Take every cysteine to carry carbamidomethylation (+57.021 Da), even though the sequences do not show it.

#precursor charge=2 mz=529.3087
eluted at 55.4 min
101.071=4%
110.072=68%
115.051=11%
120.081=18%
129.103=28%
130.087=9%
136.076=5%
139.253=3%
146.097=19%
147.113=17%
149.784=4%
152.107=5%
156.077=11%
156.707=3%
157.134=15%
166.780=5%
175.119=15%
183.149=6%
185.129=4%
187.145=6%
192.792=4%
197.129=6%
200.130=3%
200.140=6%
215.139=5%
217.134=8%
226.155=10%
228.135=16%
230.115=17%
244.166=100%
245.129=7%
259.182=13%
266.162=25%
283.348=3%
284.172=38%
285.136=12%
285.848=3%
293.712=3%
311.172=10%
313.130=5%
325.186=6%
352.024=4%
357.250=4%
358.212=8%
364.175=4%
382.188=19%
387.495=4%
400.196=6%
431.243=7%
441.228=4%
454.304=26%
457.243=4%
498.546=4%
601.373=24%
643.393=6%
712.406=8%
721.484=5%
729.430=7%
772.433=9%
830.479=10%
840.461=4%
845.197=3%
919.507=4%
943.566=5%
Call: (+43.01)-ALTQFPLPK
Conf.: 99%
Chemical formula: C50H80N12O13 | Error: +5.7 ppm | Explained intensity: 44% | Order taken from the database: none
Marked peaks:
244.17 y2
129.10 y1-H2O
454.30 y4
601.37 y5
120.08 Imm-F
147.11 y1
228.14 b2
115.05 b1
311.17 b3-H2O
830.48 y7
226.16 y2-H2O
130.09 y1-NH3
358.21 int FPL
712.41 y6-NH3
729.43 y6
200.14 a2
943.57 y8
357.25 y3
457.24 b4
101.07 Imm-Q

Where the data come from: The biological material was derived from Homo sapiens. Proteins were digested with trypsin. Precursor fragmentation: HCD.